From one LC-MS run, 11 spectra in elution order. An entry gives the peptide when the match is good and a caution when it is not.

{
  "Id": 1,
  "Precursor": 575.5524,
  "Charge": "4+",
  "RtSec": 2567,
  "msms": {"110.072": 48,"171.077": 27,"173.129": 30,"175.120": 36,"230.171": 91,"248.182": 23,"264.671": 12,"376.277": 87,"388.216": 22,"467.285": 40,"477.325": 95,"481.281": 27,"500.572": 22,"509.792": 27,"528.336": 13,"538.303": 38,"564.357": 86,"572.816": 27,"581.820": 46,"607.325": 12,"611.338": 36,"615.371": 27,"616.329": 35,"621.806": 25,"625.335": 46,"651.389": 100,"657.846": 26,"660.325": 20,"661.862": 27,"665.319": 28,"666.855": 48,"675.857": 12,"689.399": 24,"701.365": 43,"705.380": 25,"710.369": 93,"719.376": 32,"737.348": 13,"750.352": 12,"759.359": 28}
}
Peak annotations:
110.072,imm. H
230.171,whole tag
376.277,y1
477.325,y2
481.281,b6-H3PO4 2+
509.792,b7-H3PO4 2+
538.303,b8-H3PO4 2+
564.357,y3
581.820,b9-H3PO4 2+
621.806,b9-H2O 2+
625.335,b10-H3PO4 2+
651.389,y4
665.319,b10-H2O 2+
675.857,b11-H3PO4 2+
719.376,b12-H3PO4 2+
759.359,b12-H2O 2+
Peptide call: (tmt)-QRIS(ph)QHGGSSTSLSSTK(tmt)
Est. probability: 99%

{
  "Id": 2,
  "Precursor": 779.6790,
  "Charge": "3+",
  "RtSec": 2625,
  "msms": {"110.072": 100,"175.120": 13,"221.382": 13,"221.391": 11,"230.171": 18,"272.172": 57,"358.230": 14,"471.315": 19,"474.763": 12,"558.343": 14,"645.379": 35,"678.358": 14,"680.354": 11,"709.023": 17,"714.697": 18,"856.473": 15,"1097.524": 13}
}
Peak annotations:
110.072,imm. H
175.120,y1
230.171,whole tag
272.172,y2
358.230,b1
471.315,b2
558.343,b3
645.379,b4
680.354,y6-H3PO4
856.473,b6
Peptide call: (tmt)-QLSSPNHS(ph)PSQSPNQS(ph)PR
Est. probability: 40%
Not ruled out: (tmt)-QLSSPNHSPSQS(ph)PNQS(ph)PR (40%); (tmt)-QLSSPNHSPS(ph)QSPNQS(ph)PR (5%)
The doubt is over which residue is modified.

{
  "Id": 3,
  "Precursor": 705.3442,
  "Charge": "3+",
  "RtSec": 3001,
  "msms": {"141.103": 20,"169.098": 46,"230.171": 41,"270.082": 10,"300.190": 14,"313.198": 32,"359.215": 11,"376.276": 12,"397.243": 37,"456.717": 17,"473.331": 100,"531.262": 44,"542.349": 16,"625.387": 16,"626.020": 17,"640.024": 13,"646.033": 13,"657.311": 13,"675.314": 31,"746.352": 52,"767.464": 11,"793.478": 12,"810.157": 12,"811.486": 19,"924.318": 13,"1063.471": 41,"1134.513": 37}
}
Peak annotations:
141.103,AP-CO internal
169.098,AP internal
230.171,whole tag
359.215,b1
376.276,y1
473.331,y2
531.262,b3
542.349,y3-H3PO4
657.311,b5-H2O
675.314,b5
746.352,b6
811.486,y6-H3PO4
1063.471,b9
1134.513,b10
Peptide call: (tmt)-EGDGSATTDAAPATS(ph)PK(tmt)
Est. probability: 95%

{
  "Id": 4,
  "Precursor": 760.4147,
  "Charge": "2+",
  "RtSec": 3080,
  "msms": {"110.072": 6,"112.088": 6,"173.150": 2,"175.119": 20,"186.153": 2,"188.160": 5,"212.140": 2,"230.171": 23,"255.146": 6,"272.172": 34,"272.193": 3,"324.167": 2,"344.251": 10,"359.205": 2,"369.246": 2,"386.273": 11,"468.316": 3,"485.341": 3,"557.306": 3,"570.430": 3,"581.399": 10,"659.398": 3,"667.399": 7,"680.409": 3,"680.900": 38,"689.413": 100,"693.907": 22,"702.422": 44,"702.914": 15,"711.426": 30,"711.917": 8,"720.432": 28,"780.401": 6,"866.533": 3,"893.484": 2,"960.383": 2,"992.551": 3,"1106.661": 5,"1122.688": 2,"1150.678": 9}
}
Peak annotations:
112.088,imm. R-NH3
175.119,y1
230.171,whole tag
255.146,y2-NH3
272.172,y2
359.205,y3
386.273,b1
468.316,b2-NH3
485.341,b2
557.306,y5
570.430,a3
581.399,b3-NH3
711.426,prec-H3PO4 2+
1150.678,b9-H3PO4
Peptide call: (tmt)-RVLPTS(ph)PTSPR
Est. probability: 60%
Not ruled out: (tmt)-RVLPT(ph)SPTSPR (30%); (tmt)-RVLPTSPT(ph)SPR (5%)
The doubt is over which residue is modified.

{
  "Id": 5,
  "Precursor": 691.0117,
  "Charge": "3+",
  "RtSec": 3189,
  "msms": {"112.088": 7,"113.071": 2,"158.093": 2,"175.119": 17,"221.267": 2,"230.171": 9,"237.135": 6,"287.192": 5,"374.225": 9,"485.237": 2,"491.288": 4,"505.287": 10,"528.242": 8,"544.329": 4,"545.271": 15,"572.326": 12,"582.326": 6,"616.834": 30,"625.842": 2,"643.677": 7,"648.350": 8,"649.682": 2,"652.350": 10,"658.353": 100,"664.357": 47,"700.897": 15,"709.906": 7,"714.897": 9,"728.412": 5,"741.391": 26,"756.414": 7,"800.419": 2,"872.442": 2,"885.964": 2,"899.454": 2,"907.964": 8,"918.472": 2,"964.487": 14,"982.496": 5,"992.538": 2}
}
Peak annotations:
112.088,imm. R-NH3
158.093,y1-NH3
175.119,y1
230.171,whole tag
287.192,b1
374.225,b2
505.287,b8 2+
528.242,y5-NH3
544.329,a4
545.271,y5
572.326,b4
582.326,b10 2+
616.834,b11-H3PO4 2+
658.353,prec-H3PO4 3+
714.897,b13-H3PO4 2+
728.412,a6
741.391,y7
756.414,b6
800.419,y16-H3PO4 2+
964.487,y10-H3PO4
992.538,b8-NH3
Peptide call: (tmt)-GSPTPSPRPGS(ph)PVPGSER
Est. probability: 99%

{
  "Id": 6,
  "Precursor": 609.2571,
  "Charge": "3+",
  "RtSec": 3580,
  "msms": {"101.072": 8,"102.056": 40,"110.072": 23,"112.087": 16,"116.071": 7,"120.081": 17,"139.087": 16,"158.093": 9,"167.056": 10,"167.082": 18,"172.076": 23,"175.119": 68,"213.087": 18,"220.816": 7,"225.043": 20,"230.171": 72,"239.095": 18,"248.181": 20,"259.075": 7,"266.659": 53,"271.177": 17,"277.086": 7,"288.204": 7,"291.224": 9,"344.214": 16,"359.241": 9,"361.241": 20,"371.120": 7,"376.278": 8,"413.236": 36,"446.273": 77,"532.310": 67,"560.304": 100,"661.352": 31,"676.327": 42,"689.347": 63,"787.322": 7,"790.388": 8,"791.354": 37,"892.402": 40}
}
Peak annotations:
102.056,imm. E
112.087,imm. R-NH3
120.081,imm. F
158.093,y1-NH3
175.119,y1
230.171,whole tag
259.075,EM(ox)-H2O internal
271.177,y2-NH3
277.086,EM(ox) internal
288.204,y2
344.214,b2
359.241,y3
413.236,b3-H3PO4
446.273,y4
560.304,b4-H3PO4
676.327,y6
689.347,b5-H3PO4
787.322,b5
791.354,y7
892.402,y8
Peptide call: (tmt)-GGS(ph)FEM(ox)TDDDSAIR
Est. probability: 99%

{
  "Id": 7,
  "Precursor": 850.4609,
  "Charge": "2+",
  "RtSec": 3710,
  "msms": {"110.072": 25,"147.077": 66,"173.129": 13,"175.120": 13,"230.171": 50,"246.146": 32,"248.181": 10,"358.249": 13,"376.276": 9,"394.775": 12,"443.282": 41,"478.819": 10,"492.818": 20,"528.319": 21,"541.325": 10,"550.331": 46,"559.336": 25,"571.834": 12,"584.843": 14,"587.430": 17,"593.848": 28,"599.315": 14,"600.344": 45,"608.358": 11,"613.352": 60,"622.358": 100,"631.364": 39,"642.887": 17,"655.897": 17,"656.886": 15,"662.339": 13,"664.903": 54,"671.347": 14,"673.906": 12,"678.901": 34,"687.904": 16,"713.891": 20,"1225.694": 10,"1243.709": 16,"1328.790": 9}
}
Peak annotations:
147.077,y1
230.171,whole tag
246.146,y2
492.818,b5-H3PO4 2+
550.331,b6-H3PO4 2+
587.430,b1
593.848,b7-H3PO4 2+
599.315,b6 2+
622.358,b8-H3PO4 2+
662.339,b8-H2O 2+
671.347,b8 2+
678.901,b9-H3PO4 2+
1243.709,b8-H3PO4
Peptide call: (tmt)-K(tmt)QTS(ph)VDSGIVQ
Est. probability: 70%
Not ruled out: (tmt)-K(tmt)QT(ph)SVDSGIVQ (30%)
The doubt is over which residue is modified.

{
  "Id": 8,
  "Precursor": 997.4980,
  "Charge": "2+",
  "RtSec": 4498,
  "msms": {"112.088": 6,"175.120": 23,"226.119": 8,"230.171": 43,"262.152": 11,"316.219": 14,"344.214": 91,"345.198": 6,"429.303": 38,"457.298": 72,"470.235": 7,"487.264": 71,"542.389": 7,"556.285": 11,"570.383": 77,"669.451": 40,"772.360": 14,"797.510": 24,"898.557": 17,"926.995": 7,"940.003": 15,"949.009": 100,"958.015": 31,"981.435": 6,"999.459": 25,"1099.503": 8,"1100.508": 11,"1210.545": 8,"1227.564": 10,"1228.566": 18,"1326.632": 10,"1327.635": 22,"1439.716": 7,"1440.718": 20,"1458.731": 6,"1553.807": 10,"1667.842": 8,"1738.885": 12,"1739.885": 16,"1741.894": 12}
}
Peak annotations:
112.088,imm. R-NH3
175.120,y1
226.119,PQ internal
230.171,whole tag
262.152,y2
316.219,a1
344.214,b1
429.303,a2
457.298,b2
470.235,y4-NH3
487.264,y4
542.389,a3
556.285,y5-H3PO4
570.383,b3
669.451,b4
772.360,y7-H3PO4
797.510,b5
898.557,b6
1099.503,y10-H3PO4
1100.508,y10-H3PO4 iso1
1227.564,y11-H3PO4
1326.632,y12-H3PO4
1439.716,y13-H3PO4
Peptide call: (tmt)-NILVQTPESES(ph)PQSR
Est. probability: 98%

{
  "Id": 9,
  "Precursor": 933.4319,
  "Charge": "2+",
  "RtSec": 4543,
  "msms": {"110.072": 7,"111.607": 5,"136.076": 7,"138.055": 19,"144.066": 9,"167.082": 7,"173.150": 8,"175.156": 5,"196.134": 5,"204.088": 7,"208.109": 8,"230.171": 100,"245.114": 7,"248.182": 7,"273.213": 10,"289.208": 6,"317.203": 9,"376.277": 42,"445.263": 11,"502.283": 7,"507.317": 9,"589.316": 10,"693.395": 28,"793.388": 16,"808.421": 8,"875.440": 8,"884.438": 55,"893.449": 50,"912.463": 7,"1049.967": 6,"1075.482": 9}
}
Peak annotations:
230.171,whole tag
289.208,a1
317.203,b1
376.277,y1
445.263,b2
502.283,b3
507.317,y2
589.316,b4
693.395,y3
808.421,y4
884.438,prec-H3PO4 2+
1075.482,b9-H3PO4
Peptide call: (tmt)-SQGSTS(ph)NSDWMK(tmt)
Est. probability: 35%
Not ruled out: (tmt)-SQGST(ph)SNSDWMK(tmt) (30%); (tmt)-SQGSTSNS(ph)DWMK(tmt) (30%)
The doubt is over which residue is modified.

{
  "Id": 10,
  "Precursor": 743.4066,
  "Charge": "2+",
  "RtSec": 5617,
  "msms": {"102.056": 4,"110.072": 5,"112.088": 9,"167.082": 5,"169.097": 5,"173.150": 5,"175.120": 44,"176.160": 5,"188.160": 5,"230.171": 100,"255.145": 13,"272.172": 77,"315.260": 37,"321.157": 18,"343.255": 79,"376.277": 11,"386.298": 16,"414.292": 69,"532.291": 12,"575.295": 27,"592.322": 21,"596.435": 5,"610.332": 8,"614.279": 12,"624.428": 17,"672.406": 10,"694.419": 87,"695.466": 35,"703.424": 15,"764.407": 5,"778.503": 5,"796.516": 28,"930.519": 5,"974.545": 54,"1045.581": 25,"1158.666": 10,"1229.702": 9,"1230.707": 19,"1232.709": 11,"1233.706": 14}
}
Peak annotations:
112.088,imm. R-NH3
169.097,AP internal
175.120,y1
230.171,whole tag
255.145,y2-NH3
272.172,y2
315.260,a1
343.255,b1
386.298,a2
414.292,b2
592.322,y6-H3PO4
596.435,a4
624.428,b4
694.419,prec-H3PO4 2+
695.466,b5
764.407,y8-H3PO4
778.503,b6-H2O
796.516,b6
974.545,y10-H3PO4
1045.581,y11-H3PO4
Peptide call: (tmt)-LAPLATPPGS(ph)PR
Est. probability: 98%

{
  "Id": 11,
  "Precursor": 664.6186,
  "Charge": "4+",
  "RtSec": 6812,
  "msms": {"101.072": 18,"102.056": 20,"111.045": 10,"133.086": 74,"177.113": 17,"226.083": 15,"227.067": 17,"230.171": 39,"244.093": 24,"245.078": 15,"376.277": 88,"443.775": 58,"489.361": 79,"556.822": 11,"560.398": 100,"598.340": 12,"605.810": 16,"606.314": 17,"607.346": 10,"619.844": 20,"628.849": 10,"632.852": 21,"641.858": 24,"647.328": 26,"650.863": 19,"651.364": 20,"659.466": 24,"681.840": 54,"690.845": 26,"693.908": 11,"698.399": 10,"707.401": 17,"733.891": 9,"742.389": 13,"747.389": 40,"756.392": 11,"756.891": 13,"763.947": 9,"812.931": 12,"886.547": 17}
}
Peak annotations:
101.072,imm. Q
102.056,imm. E
227.067,DE-H2O internal
230.171,whole tag
244.093,QD internal
245.078,DE internal
376.277,y1
443.775,b4-H3PO4 2+
489.361,y2
556.822,b6-H3PO4 2+
560.398,y3
605.810,b6 2+
606.314,b6 2+ iso1
607.346,b7-H3PO4 2+
647.328,b7-H2O 2+
650.863,b8-H3PO4 2+
651.364,b8-H3PO4 2+ iso1
659.466,y4
690.845,b8-H2O 2+
707.401,b9-H3PO4 2+
747.389,b9-H2O 2+
756.392,b9 2+
756.891,b9 2+ iso1
763.947,b10-H3PO4 2+
812.931,b10 2+
886.547,b4-H3PO4
Peptide call: (tmt)-K(tmt)ETS(ph)PETSLIQDEVALK(tmt)
Est. probability: 85%
Not ruled out: (tmt)-K(tmt)ET(ph)SPETSLIQDEVALK(tmt) (15%)
The doubt is over which residue is modified.

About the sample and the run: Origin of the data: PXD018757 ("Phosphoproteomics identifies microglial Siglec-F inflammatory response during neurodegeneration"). Sample species: Mus musculus. Sample conditions: method: TMT labelled, phosphopeptide enrichment, LC-MS/MS. Proteins were proteolysed with trypsin. The technique used to fragment the peptides was HCD.